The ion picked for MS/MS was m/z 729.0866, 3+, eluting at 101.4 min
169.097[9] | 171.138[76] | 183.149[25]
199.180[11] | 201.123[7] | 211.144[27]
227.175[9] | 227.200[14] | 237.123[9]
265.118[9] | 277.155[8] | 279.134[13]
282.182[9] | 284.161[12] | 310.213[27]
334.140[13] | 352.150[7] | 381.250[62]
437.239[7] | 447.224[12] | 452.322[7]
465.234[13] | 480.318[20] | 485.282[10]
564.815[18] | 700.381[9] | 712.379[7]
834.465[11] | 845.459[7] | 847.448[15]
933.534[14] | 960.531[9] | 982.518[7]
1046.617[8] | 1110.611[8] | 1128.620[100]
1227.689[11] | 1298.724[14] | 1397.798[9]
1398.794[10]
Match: LSTYLPIVAVPAIFTMLAHK, probable
Modifications: none
Explained intensity: 60%
Backbone bonds with an ion: 9 of 19
From protein: Transmembrane protein 126 (Tmem126, Q9VLM7)
Position in protein: 77-96
Observed mass: 2184.238 Da
Residues whose order the peaks leave open: L1-S2, T3-Y4, L5-I7, P11-A12, T15-K20
Ions assigned: 1128.620 = y10, 381.250 = int. PIVA, 310.213 = int. PIV, 480.318 = int. PIVAV, 564.815 = y10++, 847.448 = y7, 1298.724 = y12, 933.534 = y17-H2O++, 334.140 = int. STY-H2O, 465.234 = b4, 284.161 = b3-H2O, 447.224 = b4-H2O, 1227.689 = y11, 1398.794 = y13 iso1, 960.531 = y8, 282.182 = int. PAI, 1397.798 = y13, 700.381 = y6, 1110.611 = y10-H2O, 352.150 = int. STY, 437.239 = a4, 201.123 = b2

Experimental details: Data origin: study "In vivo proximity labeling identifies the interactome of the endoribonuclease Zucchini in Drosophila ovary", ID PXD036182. The sample was obtained from Drosophila melanogaster. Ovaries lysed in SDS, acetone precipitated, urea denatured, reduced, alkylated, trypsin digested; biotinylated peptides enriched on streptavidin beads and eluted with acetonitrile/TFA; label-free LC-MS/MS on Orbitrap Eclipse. Sample conditions: material: ovary; genotype: transgenic Zucchini-TurboID; treatment: bait: Zucchini-TurboID; extract: streptavidin-enriched biotinylated peptides. For digestion, trypsin was used. The spectra come from Orbitrap Eclipse, and fragmentation was by HCD.